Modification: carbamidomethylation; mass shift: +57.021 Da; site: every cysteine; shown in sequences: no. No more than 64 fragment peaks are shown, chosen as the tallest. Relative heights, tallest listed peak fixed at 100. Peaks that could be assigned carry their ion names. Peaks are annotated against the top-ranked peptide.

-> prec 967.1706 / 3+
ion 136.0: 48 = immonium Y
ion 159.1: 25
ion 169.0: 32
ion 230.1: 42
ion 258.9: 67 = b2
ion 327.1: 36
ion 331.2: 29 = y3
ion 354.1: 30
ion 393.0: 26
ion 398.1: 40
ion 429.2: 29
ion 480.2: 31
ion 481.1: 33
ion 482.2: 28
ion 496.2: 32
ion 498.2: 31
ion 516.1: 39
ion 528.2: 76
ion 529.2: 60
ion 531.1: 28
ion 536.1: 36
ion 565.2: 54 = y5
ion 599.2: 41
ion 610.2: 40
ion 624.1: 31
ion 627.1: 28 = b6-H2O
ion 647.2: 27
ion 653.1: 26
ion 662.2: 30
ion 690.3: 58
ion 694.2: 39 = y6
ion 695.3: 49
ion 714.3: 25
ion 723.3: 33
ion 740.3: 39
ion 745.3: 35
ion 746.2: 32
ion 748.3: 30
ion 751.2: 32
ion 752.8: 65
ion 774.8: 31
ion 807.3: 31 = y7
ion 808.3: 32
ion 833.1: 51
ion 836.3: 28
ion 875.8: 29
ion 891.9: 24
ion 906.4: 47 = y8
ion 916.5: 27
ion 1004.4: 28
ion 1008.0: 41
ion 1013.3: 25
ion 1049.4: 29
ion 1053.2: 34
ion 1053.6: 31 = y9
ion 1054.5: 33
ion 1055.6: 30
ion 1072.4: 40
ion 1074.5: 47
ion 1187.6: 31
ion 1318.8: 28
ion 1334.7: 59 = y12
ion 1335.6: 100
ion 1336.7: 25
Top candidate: EEVSSLIDQTAYTQPAIFVIEYALAK, probability 0.90
Modifications: none
Calculated mass: 2898.4903 Da
Mass error: -0.1 ppm
Intensity explained: 18%
Cleavages seen: 8 of 25
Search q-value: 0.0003
Species: Trichodesmium erythraeum
Residues whose order the peaks leave open: V3-Q14, P15-I17, Y22-A23, L24-K26

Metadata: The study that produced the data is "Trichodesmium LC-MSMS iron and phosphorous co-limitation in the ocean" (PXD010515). Taxonomy: Trichodesmium erythraeum IMS101. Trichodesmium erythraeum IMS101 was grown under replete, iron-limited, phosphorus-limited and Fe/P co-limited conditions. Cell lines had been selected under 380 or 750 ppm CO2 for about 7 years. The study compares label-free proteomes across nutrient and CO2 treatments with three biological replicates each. Sample details: strain: IMS101. Protease: trypsin. Source instrument: Orbitrap Fusion. Fragments were measured at unit resolution, so match them within 0.5 m/z.